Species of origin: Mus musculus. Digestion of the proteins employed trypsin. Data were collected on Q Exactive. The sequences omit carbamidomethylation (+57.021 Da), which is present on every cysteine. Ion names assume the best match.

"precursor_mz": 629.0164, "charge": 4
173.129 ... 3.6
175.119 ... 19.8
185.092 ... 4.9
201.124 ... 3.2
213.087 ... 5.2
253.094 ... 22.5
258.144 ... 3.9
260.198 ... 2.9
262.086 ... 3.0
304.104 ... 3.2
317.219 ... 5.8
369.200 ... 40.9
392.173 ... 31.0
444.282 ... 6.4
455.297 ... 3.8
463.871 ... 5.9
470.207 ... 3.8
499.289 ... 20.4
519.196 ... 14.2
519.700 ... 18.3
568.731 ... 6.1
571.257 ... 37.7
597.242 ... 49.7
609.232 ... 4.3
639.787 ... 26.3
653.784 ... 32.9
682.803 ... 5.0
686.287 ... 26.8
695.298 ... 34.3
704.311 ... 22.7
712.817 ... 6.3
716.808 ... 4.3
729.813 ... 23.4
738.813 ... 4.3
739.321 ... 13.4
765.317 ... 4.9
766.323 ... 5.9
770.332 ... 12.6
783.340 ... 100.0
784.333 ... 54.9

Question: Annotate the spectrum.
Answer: y1+ +R at 175.12; y3+ +GH at 369.20; y5+ +SD at 571.26; y6+ +D at 686.29; y7+ +P at 783.34; y7++ at 392.17; b2+ +HD at 253.09; b8++ at 519.20; b9++ +V at 568.73; b10++ +G at 597.24; b11++ +L at 653.78; b12++ +T at 704.31; b12-H2O++ at 695.30; int. PD-CO at 185.09; int. PD at 213.09; int. TC at 262.09; b8++ 13C at 519.70

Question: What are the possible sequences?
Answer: {"HDCSHREDVGLTCYPDSDGHR": "almost certain"}